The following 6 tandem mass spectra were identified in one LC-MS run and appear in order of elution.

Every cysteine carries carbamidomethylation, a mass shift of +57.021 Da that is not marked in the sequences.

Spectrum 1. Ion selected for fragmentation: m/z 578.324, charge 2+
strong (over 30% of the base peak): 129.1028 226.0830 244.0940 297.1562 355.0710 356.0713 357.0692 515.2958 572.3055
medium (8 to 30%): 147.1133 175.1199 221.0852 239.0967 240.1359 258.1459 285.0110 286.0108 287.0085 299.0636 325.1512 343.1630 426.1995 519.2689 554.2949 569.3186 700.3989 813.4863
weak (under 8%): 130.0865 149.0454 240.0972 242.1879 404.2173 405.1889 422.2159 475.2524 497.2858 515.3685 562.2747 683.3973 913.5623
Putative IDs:
#1 ENVLKPAQEK [99%]
Chemical formula: C50H86N14O17
Matched intensity: 54%
Species: Homo sapiens
Fragment assignments: 147.1133: y1, 404.2173: y3, 475.2524: y4, 572.3055: y5, 700.3989: y6, 813.4863: y7, 244.0940: b2, 343.1630: b3, 129.1028: y1-H2O, 130.0865: y1-NH3, 258.1459: y2-H2O, 554.2949: y5-H2O, 226.0830: b2-H2O, 325.1512: b3-H2O, 569.3186: prec-H2O 2+, 242.1879: int. LK, 297.1562: int. PAQ, 426.1995: int. PAQE

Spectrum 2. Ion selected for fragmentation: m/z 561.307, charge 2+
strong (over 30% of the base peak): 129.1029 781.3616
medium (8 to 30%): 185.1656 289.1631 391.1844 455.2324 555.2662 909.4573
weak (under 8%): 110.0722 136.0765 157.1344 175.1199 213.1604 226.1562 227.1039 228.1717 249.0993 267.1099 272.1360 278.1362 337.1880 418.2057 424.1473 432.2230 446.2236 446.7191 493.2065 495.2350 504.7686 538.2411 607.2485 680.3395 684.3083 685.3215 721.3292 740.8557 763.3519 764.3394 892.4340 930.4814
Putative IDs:
#1 LVKPEHENR [99%]
Chemical formula: C48H80N16O15
Matched intensity: 76%
Species: Homo sapiens
Fragment assignments: 175.1199: y1, 289.1631: y2, 418.2057: y3, 555.2662: y4, 278.1362: y4 2+, 684.3083: y5, 781.3616: y6, 391.1844: y6 2+, 909.4573: y7, 455.2324: y7 2+, 504.7686: y8 2+, 213.1604: b2, 272.1360: y2-NH3, 538.2411: y4-NH3, 763.3519: y6-H2O, 764.3394: y6-NH3, 892.4340: y7-NH3, 446.2236: y7-H2O 2+, 446.7191: y7-NH3 2+, 185.1656: a2, 226.1562: int. KP, 227.1039: int. PE, 228.1717: int. VK, 249.0993: int. EH-H2O, 267.1099: int. EH, 493.2065: int. PEHE, 607.2485: int. PEHEN, 110.0722: Imm-H

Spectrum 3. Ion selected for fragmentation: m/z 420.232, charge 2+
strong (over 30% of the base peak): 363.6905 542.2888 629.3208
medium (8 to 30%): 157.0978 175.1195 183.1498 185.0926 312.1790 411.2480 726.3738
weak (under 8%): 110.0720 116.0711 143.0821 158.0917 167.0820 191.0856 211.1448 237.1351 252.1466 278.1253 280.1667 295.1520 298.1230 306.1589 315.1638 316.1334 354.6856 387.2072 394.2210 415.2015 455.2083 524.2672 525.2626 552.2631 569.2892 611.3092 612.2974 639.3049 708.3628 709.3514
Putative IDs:
#1 LPSMVHR [99%]
Chemical formula: C36H62N12O9S
Matched intensity: 93%
Species: Homo sapiens
Fragment assignments: 175.1195: y1, 312.1790: y2, 411.2480: y3, 542.2888: y4, 629.3208: y5, 315.1638: y5 2+, 726.3738: y6, 363.6905: y6 2+, 211.1448: b2, 158.0917: y1-NH3, 295.1520: y2-NH3, 394.2210: y3-NH3, 525.2626: y4-NH3, 611.3092: y5-H2O, 612.2974: y5-NH3, 306.1589: y5-H2O 2+, 708.3628: y6-H2O, 709.3514: y6-NH3, 354.6856: y6-H2O 2+, 280.1667: b3-H2O, 183.1498: a2, 157.0978: int. PS-CO, 167.0820: int. PS-H2O, 185.0926: int. PS, 237.1351: int. VH, 298.1230: int. PSM-H2O, 316.1334: int. PSM, 415.2015: int. PSMV, 455.2083: int. SMVH, 552.2631: int. PSMVH, 110.0720: Imm-H

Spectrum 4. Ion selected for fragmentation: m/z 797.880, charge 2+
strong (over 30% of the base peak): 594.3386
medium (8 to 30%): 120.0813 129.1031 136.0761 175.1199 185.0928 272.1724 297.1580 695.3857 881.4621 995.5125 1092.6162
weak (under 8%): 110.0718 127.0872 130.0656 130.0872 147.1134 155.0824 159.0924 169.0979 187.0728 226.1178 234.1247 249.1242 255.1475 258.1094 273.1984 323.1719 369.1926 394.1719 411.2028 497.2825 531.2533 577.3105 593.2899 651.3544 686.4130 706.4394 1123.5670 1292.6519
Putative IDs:
#1 ESSPAQNWTPPQPR [90%]
Chemical formula: C69H103N21O23
Matched intensity: 66%
Species: Homo sapiens
Fragment assignments: 175.1199: y1, 272.1724: y2, 497.2825: y4, 594.3386: y5, 695.3857: y6, 881.4621: y7, 995.5125: y8, 1123.5670: y9, 255.1475: y2-NH3, 577.3105: y5-NH3, 169.0979: int. PA, 185.0928: int. SP, 226.1178: int. PQ, 297.1580: int. PAQ, 323.1719: int. PPQ, 411.2028: int. PAQN, 159.0924: Imm-W

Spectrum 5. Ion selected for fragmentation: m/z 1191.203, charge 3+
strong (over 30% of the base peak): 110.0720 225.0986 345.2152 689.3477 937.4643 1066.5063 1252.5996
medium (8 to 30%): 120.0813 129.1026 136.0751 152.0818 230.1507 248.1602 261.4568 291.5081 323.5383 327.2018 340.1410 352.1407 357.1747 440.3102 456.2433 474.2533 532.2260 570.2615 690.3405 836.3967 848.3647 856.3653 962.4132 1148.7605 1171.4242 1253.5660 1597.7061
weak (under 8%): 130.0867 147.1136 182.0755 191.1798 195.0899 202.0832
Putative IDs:
#1 HSYQNSGLDHFQNSNIDQSFWETFGSAEPTK [90%]
Chemical formula: C157H219N43O54
Matched intensity: 75%
Species: Homo sapiens
Fragment assignments: 147.1136: y1, 248.1602: y2, 345.2152: y3, 474.2533: y4, 689.3477: y7, 937.4643: y9, 1066.5063: y10, 1252.5996: y11, 225.0986: b2, 1253.5660: b21 2+, 129.1026: y1-H2O, 130.0867: y1-NH3, 230.1507: y2-H2O, 327.2018: y3-H2O, 456.2433: y4-H2O, 1597.7061: b14-H2O, 856.3653: b15-H2O 2+, 202.0832: int. NS, 357.1747: int. IDQ, 110.0720: Imm-H, 120.0813: Imm-F, 136.0751: Imm-Y

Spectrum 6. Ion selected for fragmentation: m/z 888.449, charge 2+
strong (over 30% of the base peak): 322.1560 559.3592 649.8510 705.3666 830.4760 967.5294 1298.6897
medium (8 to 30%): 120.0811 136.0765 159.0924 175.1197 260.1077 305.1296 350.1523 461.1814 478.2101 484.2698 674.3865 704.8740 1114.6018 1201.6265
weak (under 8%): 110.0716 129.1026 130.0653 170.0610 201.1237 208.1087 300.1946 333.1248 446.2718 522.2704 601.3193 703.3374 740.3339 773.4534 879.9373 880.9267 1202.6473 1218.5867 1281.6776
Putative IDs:
#1 WYQPSFHGVDLSALR [99%]
Chemical formula: C83H118N22O22
Matched intensity: 87%
Species: Homo sapiens
Fragment assignments: 175.1197: y1, 446.2718: y4, 559.3592: y5, 674.3865: y6, 773.4534: y7, 830.4760: y8, 967.5294: y9, 484.2698: y9 2+, 1114.6018: y10, 1201.6265: y11, 601.3193: y11 2+, 1298.6897: y12, 649.8510: y12 2+, 350.1523: b2, 478.2101: b3, 1281.6776: y12-NH3, 704.8740: y13-H2O 2+, 705.3666: y13-NH3 2+, 461.1814: b3-NH3, 322.1560: a2, 879.9373: prec-NH3 2+, 201.1237: int. LS, 110.0716: Imm-H, 120.0811: Imm-F, 136.0765: Imm-Y, 159.0924: Imm-W

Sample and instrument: Organism(s): Homo sapiens. How were the ions fragmented? By HCD.